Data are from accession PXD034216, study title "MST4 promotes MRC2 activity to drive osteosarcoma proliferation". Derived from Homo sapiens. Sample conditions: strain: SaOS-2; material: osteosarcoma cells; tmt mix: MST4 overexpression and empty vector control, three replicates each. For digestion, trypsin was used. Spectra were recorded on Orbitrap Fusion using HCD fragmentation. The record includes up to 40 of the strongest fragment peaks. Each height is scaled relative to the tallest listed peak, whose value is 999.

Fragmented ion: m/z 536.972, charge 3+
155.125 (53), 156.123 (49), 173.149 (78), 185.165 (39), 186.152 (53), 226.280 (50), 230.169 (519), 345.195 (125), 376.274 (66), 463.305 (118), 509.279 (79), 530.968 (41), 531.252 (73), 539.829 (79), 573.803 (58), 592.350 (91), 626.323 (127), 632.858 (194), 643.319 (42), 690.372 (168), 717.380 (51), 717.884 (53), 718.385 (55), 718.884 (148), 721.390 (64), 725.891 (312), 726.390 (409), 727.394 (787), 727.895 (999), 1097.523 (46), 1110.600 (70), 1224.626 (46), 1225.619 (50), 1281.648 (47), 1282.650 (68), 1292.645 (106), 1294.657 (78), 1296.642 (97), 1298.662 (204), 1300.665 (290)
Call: [+229.1629]-DGEK[+229.1629]EESK[+229.1629]
Match confidence: 99%
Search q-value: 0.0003
Source protein: Translocation protein SEC62 (SEC62, Q99442)
Position in protein: 144-151
Precursor neutral mass: 1607.894 Da
Explained peaks:
- 230.169: intact tag
- 345.195: b1
- 376.274: y1
- 463.305: y2
- 509.279: b5(2+)
- 530.968: precursor-H2O(3+)
- 539.829: y5(2+)
- 573.803: b6(2+)
- 592.350: y3
- 632.858: y7(2+)
- 721.390: y4